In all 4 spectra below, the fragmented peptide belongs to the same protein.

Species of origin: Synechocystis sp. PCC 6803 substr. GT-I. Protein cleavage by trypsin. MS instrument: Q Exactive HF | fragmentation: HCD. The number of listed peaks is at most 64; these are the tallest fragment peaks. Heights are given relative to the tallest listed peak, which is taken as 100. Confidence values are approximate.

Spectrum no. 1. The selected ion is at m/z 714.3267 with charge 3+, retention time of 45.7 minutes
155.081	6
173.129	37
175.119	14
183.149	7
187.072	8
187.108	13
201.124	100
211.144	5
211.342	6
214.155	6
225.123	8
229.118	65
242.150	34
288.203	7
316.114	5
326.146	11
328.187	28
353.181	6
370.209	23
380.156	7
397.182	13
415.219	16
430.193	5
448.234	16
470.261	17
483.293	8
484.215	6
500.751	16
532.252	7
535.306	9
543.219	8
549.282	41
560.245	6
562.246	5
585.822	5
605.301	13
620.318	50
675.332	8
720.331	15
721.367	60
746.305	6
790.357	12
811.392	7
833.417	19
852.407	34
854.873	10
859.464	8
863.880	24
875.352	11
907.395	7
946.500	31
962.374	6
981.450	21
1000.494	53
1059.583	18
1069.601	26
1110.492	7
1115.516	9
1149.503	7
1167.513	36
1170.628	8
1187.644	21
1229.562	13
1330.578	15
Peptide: DIVSPGGNAYGEEMTATC[+57.0215]LR (99%)
Annotation:
- int PG, 155.081
- y1, 175.119
- int GE, 187.072
- int VS, 187.108
- a2, 201.124
- b2, 229.118
- y2, 288.203
- int GEE, 316.114
- int PGGN, 326.146
- b3, 328.187
- int PGGNA, 397.182
- b4, 415.219
- y3, 448.234
- y4-NH3, 532.252
- y4, 549.282
- int PGGNAY, 560.245
- y5, 620.318
- y6, 721.367
- b9, 811.392
- y7, 852.407
- y16-H2O²⁺, 854.873
- y16²⁺, 863.880
- y17²⁺, 907.395
- y8, 981.450
- y9, 1110.492
- y10-H2O, 1149.503
- y10, 1167.513
- y11, 1330.578

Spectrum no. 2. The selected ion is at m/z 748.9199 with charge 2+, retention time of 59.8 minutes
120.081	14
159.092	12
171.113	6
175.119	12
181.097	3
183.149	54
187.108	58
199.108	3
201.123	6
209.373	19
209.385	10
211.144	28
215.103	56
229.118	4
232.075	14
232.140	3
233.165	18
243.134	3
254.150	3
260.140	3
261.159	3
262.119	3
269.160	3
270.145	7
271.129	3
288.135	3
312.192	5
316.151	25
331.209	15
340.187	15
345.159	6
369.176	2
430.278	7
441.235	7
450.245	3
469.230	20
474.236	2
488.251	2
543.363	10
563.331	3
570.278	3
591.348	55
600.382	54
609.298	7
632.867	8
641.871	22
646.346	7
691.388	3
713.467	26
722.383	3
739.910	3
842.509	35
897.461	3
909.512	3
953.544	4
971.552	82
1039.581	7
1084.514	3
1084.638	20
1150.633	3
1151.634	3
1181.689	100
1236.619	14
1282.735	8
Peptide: DVTPIEEIGLVGVR (99%)
Annotation:
- int IG, 171.113
- y1, 175.119
- int TP-H2O, 181.097
- int PI-CO, 183.149
- a2, 187.108
- int TP, 199.108
- int VT, 201.123
- int PI, 211.144
- b2, 215.103
- int IE, 243.134
- int TPI, 312.192
- b3, 316.151
- y3, 331.209
- int PIE, 340.187
- y4, 430.278
- int TPIE, 441.235
- int PIEE, 469.230
- y5, 543.363
- y11²⁺, 591.348
- y6, 600.382
- y12-H2O²⁺, 632.867
- y12²⁺, 641.871
- y7, 713.467
- precursor-H2O²⁺, 739.910
- y8, 842.509
- b8, 897.461
- y9-H2O, 953.544
- y9, 971.552
- y10, 1084.638
- y11, 1181.689
- y12, 1282.735

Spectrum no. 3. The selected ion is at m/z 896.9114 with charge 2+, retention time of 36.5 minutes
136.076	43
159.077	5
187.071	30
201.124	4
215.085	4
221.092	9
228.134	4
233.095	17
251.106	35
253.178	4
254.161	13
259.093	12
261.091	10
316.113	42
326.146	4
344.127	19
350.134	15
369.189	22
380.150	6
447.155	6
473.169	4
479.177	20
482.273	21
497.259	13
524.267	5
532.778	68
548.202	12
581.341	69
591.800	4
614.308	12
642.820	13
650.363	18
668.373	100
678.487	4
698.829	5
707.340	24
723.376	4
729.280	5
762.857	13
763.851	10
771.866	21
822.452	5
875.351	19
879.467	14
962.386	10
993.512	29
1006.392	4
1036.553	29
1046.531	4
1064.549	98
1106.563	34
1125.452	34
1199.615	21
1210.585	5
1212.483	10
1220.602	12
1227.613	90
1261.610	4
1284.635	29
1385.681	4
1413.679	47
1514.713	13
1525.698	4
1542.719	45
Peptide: RPDIVSPGGNAYGEEMT (99%)
Annotation:
- Y immonium, 136.076
- int GE-CO, 159.077
- int GE, 187.071
- int YG, 221.092
- y2-H2O, 233.095
- y2, 251.106
- b2, 254.161
- int EE, 259.093
- int EM, 261.091
- int GEE, 316.113
- int PGGN, 326.146
- int YGE, 350.134
- b3, 369.189
- y3, 380.150
- int GEEM, 447.155
- int YGEE, 479.177
- b4, 482.273
- b10²⁺, 497.259
- b11-NH3²⁺, 524.267
- b11²⁺, 532.778
- y5-H2O, 548.202
- b5, 581.341
- b12²⁺, 614.308
- b13²⁺, 642.820
- b6-H2O, 650.363
- b6, 668.373
- b14-NH3²⁺, 698.829
- b14²⁺, 707.340
- y6, 729.280
- b15-H2O²⁺, 762.857
- b15²⁺, 771.866
- b8, 822.452
- b9, 879.467
- b10, 993.512
- a11, 1036.553
- b11-H2O, 1046.531
- b11, 1064.549
- y11, 1125.452
- a12, 1199.615
- b12-NH3, 1210.585
- y12, 1212.483
- b12, 1227.613
- b13, 1284.635
- a14, 1385.681
- b14, 1413.679
- b15-NH3, 1525.698
- b15, 1542.719

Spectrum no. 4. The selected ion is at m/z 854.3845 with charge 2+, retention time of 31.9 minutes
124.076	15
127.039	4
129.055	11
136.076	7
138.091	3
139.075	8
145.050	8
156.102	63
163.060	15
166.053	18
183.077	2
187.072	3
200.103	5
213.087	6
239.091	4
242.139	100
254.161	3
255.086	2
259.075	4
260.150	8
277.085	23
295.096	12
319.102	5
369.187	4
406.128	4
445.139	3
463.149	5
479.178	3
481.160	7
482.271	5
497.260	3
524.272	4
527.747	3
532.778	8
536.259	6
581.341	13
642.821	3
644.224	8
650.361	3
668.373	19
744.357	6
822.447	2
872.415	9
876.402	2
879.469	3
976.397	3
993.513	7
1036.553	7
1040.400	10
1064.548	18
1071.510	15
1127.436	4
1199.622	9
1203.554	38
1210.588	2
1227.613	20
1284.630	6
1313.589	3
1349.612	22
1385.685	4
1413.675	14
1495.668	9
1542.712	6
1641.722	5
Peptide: RPDIVSPGGNAYGEEM[+15.9949] (99%)
Annotation:
- Y immonium, 136.076
- y1, 166.053
- b2, 254.161
- y2-H2O, 277.085
- y2, 295.096
- b3, 369.187
- y3-H2O, 406.128
- y4-H2O, 463.149
- int YGEE, 479.178
- y4, 481.160
- b4, 482.271
- b10²⁺, 497.260
- b11²⁺, 532.778
- b5, 581.341
- b13²⁺, 642.821
- y5, 644.224
- b6-H2O, 650.361
- b6, 668.373
- b8, 822.447
- b9, 879.469
- y10-CH4SO, 976.397
- b10, 993.513
- a11, 1036.553
- y10, 1040.400
- b11, 1064.548
- y11, 1127.436
- a12, 1199.622
- b12-NH3, 1210.588
- b12, 1227.613
- b13, 1284.630
- a14, 1385.685
- b14, 1413.675
- b15, 1542.712

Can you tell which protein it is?
Allophycocyanin alpha chain (apcA, Q01951).

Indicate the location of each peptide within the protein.
RPDIVSPGGNAYGEEM (62-77), RPDIVSPGGNAYGEEMT (62-78), DIVSPGGNAYGEEMTATCLR (64-83), DVTPIEEIGLVGVR (100-113).

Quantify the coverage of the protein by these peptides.
36 of 161 residues covered (22%).